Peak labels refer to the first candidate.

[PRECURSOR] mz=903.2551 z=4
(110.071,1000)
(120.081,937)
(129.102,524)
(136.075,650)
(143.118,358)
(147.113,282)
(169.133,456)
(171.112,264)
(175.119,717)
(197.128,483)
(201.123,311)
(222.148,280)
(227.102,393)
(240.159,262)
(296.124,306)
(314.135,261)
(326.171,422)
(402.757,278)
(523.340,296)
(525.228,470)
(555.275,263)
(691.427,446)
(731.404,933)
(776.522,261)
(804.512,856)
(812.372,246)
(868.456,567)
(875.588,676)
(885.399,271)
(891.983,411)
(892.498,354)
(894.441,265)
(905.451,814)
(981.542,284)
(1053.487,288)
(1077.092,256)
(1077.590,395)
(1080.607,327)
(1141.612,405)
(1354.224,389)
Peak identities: 175.119 (y1), 731.404 (y7), 868.456 (y8), 981.542 (y9), 1080.607 (y10), 891.983 (y16^2), 1077.092 (y19^2), 1354.224 (y24^2), 523.340 (b4), 691.427 (b6), 804.512 (b7), 402.757 (b7^2), 169.133 (internal VP-CO), 197.128 (internal VP), 201.123 (internal SL), 227.102 (internal PE), 296.124 (internal PES-H2O), 314.135 (internal PES), 326.171 (internal VPE), 555.275 (internal PESLQ), 110.071 (imm(H)), 120.081 (imm(F)), 1077.590 (y19^2 isotope)
Candidate: (cam)-RPIVPALVPESLQEQIQSNFIIVIHPGSTTLR 35%
Observed mass: 3608.991 Da

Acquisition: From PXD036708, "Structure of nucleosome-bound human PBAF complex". The sample is from Homo sapiens. The digesting enzyme was trypsin. Instrument: Q Exactive, HCD.